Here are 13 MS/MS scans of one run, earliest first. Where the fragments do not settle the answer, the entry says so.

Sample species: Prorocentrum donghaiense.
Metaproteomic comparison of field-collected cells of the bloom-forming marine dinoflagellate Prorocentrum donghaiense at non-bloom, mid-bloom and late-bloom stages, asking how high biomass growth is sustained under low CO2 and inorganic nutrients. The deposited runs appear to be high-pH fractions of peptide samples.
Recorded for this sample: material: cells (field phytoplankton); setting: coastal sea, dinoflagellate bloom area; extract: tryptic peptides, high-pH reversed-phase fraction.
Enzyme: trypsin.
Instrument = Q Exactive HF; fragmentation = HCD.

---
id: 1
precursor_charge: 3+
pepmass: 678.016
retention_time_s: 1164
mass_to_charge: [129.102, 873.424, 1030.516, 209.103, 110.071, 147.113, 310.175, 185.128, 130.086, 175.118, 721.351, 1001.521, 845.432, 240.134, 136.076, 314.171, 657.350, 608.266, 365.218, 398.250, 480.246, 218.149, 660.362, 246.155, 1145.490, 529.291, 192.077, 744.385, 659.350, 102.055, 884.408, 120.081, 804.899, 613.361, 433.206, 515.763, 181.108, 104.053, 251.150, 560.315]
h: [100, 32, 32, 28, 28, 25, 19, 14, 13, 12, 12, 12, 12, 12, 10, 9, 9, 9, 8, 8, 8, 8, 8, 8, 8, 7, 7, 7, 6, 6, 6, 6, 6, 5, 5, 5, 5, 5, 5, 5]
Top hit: RLQMQSEKP[Oxidation]VEEHLYK selected as M+1 (prob. 0.80); or RLQMQSEKPVEEH[Oxidation]LYK selected as M+1 (prob. 0.05)
Explained peaks (best match): 129.102: y1-H2O, 873.424: b7, 1030.516: y8, 110.071: imm. H, 147.113: y1, 310.175: y2, 130.086: y1-NH3, 721.351: P[Oxidation]VEEHL internal, 1001.521: b8, 845.432: a7, 136.076: imm. Y, 657.350: b5, 608.266: P[Oxidation]VEEH internal, 398.250: b3, 529.291: b4, 744.385: b6, 102.055: imm. E, 804.899: b13++, 515.763: y8++, 104.053: imm. M, 251.150: HL internal, 560.315: y4

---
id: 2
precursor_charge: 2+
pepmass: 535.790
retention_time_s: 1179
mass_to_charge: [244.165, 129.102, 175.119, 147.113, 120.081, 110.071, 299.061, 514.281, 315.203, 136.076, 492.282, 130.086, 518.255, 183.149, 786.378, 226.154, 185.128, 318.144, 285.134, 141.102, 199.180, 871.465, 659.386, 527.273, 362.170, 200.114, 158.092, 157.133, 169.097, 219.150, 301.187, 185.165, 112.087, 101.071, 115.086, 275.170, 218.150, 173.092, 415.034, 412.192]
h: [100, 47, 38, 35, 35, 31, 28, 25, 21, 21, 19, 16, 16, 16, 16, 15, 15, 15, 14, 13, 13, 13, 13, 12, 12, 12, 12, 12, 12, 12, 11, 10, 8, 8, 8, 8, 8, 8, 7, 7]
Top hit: [Carbamyl]-RPDLVNTGR (prob. 0.25); or anything else (prob. 0.75)
Explained peaks: 175.119: y1, 871.465: y8, 659.386: y6, 527.273: precursor-NH3++, 200.114: b1, 158.092: y1-NH3, 112.087: imm. R-NH3, 412.192: b3

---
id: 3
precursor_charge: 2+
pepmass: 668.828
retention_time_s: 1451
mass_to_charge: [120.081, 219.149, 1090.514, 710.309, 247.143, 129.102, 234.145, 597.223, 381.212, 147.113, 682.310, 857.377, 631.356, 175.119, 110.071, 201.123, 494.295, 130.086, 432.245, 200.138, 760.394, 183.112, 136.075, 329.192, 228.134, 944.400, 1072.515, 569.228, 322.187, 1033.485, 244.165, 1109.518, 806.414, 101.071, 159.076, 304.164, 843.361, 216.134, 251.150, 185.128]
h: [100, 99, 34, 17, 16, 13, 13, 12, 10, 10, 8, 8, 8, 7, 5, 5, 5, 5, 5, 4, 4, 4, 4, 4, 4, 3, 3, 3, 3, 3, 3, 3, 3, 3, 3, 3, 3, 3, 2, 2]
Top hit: no peptide assigned

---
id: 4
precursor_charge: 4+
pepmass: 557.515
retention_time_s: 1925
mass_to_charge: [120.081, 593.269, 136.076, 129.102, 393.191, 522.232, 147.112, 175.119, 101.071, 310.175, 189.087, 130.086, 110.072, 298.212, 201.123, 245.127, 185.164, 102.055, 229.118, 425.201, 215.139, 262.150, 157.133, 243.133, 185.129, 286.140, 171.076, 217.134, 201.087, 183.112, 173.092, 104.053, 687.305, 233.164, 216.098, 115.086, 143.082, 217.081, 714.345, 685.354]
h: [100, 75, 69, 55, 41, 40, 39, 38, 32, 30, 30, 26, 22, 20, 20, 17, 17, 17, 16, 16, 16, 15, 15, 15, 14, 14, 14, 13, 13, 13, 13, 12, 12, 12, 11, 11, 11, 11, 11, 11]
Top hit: LDGASGLQHHQGGDFLAEMSR selected as M+1 (prob. 0.90)
Share of listed intensity explained: 55%
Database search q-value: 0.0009
Explained peaks: 120.081: imm. F, 593.269: y5, 393.191: y3, 522.232: y4, 175.119: y1, 101.071: imm. Q, 110.072: imm. H, 201.123: a2, 245.127: y2-NH3, 102.055: imm. E, 229.118: b2, 262.150: y2, 157.133: LA-CO internal, 185.129: LA internal, 286.140: b3, 201.087: AE internal, 173.092: AE-CO internal, 104.053: imm. M, 687.305: b14++, 216.098: GAS internal

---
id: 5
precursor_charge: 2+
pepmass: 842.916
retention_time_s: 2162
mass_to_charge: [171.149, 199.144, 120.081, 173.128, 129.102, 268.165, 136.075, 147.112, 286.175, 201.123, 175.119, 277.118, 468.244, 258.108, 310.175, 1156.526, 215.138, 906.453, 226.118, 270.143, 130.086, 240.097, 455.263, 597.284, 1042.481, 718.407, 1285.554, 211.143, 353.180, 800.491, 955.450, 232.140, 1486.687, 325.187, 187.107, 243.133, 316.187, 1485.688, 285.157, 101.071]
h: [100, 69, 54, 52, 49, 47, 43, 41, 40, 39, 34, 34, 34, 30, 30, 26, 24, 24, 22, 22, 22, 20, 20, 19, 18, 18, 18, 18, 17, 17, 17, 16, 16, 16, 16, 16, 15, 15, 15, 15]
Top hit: VVSLENSNPFEGTYK selected as M+1 (prob. 0.99)
Share of listed intensity explained: 71%
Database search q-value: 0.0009
Explained peaks: 171.149: a2, 199.144: b2, 120.081: imm. F, 173.128: SL-CO internal, 129.102: y1-H2O, 268.165: b3-H2O, 136.075: imm. Y, 147.112: y1, 286.175: b3, 201.123: SL internal, 277.118: FE internal, 468.244: y4, 310.175: y2, 1156.526: y10, 215.138: LE-CO internal, 130.086: y1-NH3, 597.284: y5, 1042.481: y9, 955.450: y8, 1486.687: y13 iso1, 187.107: VS internal, 243.133: LE internal, 1485.688: y13

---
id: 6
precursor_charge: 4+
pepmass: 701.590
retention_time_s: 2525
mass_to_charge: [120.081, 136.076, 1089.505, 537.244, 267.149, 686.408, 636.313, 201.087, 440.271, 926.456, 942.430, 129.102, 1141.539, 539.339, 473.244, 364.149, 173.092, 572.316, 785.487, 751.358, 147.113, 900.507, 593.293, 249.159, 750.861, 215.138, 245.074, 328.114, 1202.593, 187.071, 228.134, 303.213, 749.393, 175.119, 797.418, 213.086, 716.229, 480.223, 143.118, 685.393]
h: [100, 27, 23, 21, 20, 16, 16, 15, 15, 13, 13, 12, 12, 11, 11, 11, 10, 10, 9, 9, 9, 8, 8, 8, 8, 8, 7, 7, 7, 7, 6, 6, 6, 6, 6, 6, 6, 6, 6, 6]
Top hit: not identified

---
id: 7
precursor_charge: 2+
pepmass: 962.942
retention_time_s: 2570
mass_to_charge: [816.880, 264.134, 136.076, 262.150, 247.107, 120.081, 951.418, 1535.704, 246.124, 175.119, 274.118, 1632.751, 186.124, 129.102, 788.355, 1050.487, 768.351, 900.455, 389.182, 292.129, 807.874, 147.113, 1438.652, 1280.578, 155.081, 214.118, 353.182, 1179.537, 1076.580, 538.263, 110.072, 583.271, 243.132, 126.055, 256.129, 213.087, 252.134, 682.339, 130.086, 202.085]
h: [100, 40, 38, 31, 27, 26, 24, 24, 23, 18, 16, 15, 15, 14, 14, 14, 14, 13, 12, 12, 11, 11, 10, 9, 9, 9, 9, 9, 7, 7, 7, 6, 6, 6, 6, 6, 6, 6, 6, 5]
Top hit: QYPPGTTEVYSYFESR selected as M+1 (prob. 0.99)
Share of listed intensity explained: 75%
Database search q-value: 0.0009
Explained peaks: 816.880: y14++, 264.134: a2, 136.076: imm. Y, 262.150: y2, 120.081: imm. F, 951.418: y7, 1535.704: y13, 175.119: y1, 274.118: b2-H2O, 1632.751: y14, 788.355: y6, 1050.487: y8, 768.351: y13++, 389.182: b3, 292.129: b2, 807.874: y14-H2O++, 1438.652: y12, 1280.578: y10, 155.081: PG internal, 353.182: PPGT internal, 1179.537: y9, 538.263: y4, 583.271: PPGTTE internal, 256.129: PGT internal, 252.134: PPG internal

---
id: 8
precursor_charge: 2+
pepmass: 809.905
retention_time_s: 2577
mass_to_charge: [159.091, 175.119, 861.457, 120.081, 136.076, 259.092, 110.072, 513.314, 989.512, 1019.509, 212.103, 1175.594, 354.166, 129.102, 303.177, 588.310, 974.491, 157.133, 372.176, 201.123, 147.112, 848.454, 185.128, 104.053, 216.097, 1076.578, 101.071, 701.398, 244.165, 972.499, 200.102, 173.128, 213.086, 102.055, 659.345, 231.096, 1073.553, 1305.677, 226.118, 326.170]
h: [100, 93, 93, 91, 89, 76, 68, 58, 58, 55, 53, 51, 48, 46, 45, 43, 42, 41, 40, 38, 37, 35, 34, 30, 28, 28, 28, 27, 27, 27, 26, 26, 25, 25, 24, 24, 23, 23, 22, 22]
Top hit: EELAWQGSGFPQLR selected as M+1 (prob. 0.99)
Share of listed intensity explained: 50%
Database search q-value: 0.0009
Explained peaks: 159.091: imm. W, 175.119: y1, 861.457: y8, 120.081: imm. F, 259.092: b2, 513.314: y4, 989.512: y9, 1175.594: y10, 354.166: b3-H2O, 157.133: LA-CO internal, 372.176: b3, 185.128: LA internal, 101.071: imm. Q, 102.055: a1, 231.096: a2, 226.118: PQ internal

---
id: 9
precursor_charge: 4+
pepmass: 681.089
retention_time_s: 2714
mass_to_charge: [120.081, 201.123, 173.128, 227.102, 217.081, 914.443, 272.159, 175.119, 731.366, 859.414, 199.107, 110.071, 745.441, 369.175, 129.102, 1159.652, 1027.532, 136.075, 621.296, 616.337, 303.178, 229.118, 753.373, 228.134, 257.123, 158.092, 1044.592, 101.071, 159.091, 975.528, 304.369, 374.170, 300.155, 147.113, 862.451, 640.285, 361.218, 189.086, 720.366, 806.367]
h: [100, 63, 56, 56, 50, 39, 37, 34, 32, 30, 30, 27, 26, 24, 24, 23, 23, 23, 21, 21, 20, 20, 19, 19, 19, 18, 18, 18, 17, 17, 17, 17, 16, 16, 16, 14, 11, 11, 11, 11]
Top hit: LPAAEEAATPEFVETHLGHVMESVR selected as M+1 (prob. 0.90)
Share of listed intensity explained: 32%
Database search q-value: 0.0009
Explained peaks: 120.081: imm. F, 914.443: y8, 175.119: y1, 110.071: imm. H, 369.175: PAAE internal, 1027.532: y9, 621.296: y5, 753.373: b8, 158.092: y1-NH3, 374.170: PEF internal, 361.218: y3, 720.366: y6

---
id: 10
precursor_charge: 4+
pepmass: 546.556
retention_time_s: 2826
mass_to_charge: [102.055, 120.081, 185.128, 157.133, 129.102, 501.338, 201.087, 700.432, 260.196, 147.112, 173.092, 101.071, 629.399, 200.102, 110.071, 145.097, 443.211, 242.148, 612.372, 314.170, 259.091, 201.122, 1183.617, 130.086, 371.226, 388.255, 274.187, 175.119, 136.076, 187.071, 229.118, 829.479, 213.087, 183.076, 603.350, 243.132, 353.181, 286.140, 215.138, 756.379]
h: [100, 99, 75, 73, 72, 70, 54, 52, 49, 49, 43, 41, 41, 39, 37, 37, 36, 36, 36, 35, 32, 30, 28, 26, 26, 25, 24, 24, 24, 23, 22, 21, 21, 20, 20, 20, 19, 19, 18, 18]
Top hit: LAEEIEALKGEVAEAQLQLK selected as M+1 (prob. 0.99)
Share of listed intensity explained: 80%
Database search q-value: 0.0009
Explained peaks: 102.055: imm. E, 185.128: b2, 157.133: a2, 129.102: y1-H2O, 501.338: y4, 201.087: AE internal, 700.432: y6, 260.196: y2, 147.112: y1, 173.092: AE-CO internal, 101.071: imm. Q, 629.399: y5, 200.102: AQ internal, 443.211: b4, 242.148: QL internal, 612.372: y5-NH3, 314.170: b3, 259.091: EE internal, 201.122: EV-CO internal, 1183.617: b11, 130.086: y1-NH3, 371.226: y3-NH3, 388.255: y3, 187.071: GE internal, 229.118: EV internal, 829.479: y7, 183.076: AE-H2O internal, 243.132: EI internal, 286.140: GEV internal, 215.138: EI-CO internal, 756.379: b7

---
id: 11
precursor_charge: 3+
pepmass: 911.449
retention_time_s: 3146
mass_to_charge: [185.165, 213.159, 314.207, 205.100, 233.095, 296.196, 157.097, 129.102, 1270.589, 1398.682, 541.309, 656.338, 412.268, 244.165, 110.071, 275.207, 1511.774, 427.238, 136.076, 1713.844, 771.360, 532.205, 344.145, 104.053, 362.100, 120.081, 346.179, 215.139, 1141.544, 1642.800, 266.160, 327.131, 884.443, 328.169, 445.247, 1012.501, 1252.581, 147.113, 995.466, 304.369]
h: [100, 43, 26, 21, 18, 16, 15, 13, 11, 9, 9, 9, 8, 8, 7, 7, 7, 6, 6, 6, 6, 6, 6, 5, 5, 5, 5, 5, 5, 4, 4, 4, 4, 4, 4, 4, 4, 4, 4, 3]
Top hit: VVSM[Oxidation]IENMVAMLKQ[Deamidated]EQLDDEHKK (prob. 0.70); or VVSMIENM[Oxidation]VAMLKQ[Deamidated]EQLDDEHKK (prob. 0.25)
Explained peaks (best match): 129.102: y1-H2O, 1270.589: y10, 1398.682: y11, 541.309: y4, 656.338: y5, 412.268: y3, 110.071: imm. H, 275.207: y2, 1511.774: y12, 1713.844: y14, 771.360: y6, 344.145: LDD internal, 104.053: imm. M, 1141.544: y9, 1642.800: y13, 884.443: y7, 1012.501: y8, 1252.581: y10-H2O, 147.113: y1, 995.466: y8-NH3

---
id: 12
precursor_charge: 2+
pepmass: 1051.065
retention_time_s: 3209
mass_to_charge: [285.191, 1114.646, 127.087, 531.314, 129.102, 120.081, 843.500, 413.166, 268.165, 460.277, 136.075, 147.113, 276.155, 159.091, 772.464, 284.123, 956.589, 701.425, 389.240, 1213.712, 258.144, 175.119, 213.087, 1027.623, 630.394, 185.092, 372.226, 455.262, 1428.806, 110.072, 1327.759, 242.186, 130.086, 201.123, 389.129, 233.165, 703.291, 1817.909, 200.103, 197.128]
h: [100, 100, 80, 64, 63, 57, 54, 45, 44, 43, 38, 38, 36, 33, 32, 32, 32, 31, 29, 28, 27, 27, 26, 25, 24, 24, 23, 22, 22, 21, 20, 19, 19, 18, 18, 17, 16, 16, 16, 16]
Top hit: LK[Carbamyl]SDADTNVSALAAAVAAIEK (prob. 0.60); or [Carbamyl]-LKSDADTNVSALAAAVAAIEK (prob. 0.30)
Explained peaks (best match): 285.191: b2, 1114.646: y12, 531.314: y5, 129.102: y1-H2O, 843.500: y9, 268.165: b2-NH3, 460.277: y4, 147.113: y1, 276.155: y2, 772.464: y8, 956.589: y10, 701.425: y7, 389.240: y3, 1213.712: y13, 258.144: y2-H2O, 1027.623: y11, 630.394: y6, 372.226: b3, 1428.806: y15, 1327.759: y14, 130.086: y1-NH3, 389.129: SDAD internal

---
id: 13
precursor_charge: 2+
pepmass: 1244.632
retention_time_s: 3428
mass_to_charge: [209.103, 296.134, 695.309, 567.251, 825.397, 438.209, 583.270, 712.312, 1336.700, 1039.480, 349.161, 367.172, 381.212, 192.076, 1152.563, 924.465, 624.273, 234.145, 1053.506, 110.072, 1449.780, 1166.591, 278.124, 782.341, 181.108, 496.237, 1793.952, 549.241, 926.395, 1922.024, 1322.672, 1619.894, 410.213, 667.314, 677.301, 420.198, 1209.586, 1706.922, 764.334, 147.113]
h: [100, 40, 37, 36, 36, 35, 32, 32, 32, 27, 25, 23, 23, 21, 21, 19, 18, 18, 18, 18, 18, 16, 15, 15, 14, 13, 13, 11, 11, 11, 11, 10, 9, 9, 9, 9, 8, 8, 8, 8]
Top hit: unknown